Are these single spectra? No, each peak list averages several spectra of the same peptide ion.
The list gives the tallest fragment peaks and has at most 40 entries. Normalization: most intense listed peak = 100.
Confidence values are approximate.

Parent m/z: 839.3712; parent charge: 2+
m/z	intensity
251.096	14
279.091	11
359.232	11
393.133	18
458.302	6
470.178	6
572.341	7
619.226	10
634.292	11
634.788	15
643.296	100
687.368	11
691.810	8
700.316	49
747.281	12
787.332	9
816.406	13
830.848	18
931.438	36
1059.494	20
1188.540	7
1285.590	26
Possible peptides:
1. DYNPEQN[Deamidated]EDNVLAR - 99%
Elemental formula: C69H104N20O29
Theoretical neutral mass: 1676.7278 Da
Explained intensity: 98%
Cleavages seen: 10 of 13
Order not shown by the fragments: D1-Y2, L12-R14
Peak labels: y11++ (643.296) | y12++ (700.316) | y8 (931.438) | y11 (1285.590) | y9 (1059.494) | precursor-NH3++ (830.848) | b3 (393.133) | y11-NH3++ (634.788) | a2 (251.096) | y7 (816.406) | b6 (747.281) | y3 (359.232) | y11-H2O++ (634.292) | y6 (687.368) | b2 (279.091) | b5 (619.226) | y12-NH3++ (691.810) | y5 (572.341) | y10 (1188.540) | int PEQN[Deamidated] (470.178) | y4 (458.302)

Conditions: The sample was sourced from Zea mays. Ion dissociation was performed by CID.